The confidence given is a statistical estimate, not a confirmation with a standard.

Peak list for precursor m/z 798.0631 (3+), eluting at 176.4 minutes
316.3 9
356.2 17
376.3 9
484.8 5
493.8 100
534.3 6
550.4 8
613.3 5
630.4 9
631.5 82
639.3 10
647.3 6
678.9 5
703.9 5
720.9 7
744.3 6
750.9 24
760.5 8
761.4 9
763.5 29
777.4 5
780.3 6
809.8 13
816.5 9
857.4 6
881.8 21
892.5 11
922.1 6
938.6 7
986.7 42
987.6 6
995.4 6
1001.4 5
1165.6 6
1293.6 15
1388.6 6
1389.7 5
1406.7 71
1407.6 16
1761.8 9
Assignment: NGMTLLMMGSADALPEEPSAK[+229.1629]
Est. probability: 99%
Alternatives: none close
Mods: a TMT 6/10/11-plex tag on K21
Molecular formula: C98[13C]4H171N24[15N]O34S3
Theoretical neutral mass: 2391.1687 Da
Error: -0.5 ppm
Intensity explained: 79%
Source protein: Ubiquitin carboxyl-terminal hydrolase 14 (USP14, P54578)
Location: 65-85
Precursor neutral mass: 2391.167 Da
Matched peaks:
- 316.3: y4^2+
- 376.3: y1
- 493.8: y7^2+
- 534.3: y3
- 550.4: y8^2+
- 630.4: b6
- 631.5: y4
- 647.3: b13^2+
- 678.9: y11^2+
- 703.9: b14^2+
- 750.9: y13^2+
- 760.5: y5
- 761.4: b7
- 816.5: y14^2+
- 881.8: b17^2+ or y15^2+
- 892.5: b8
- 938.6: y16^2+
- 986.7: y7
- 987.6: y7 M+1
- 995.4: y17^2+
- 1293.6: b13
- 1388.6: b14-18
- 1406.7: b14
- 1407.6: b14 M+1
- 1761.8: b17

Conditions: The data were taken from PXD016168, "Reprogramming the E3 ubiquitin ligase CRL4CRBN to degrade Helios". Organism of origin: Homo sapiens. The sample: run type: fraction series; strain: Jurkat; material: cells; health: T-cell acute lymphoblastic leukemia cell line; time: 4 hours; tmt channels: vehicle (DMSO) x3, ALV1 1 µM, ALV2 1 µM; fraction: 23. Peptides were produced with trypsin as the protease. Spectra from Orbitrap Fusion Lumos, fragmentation method CID. Fragment m/z values are accurate only to about 0.5.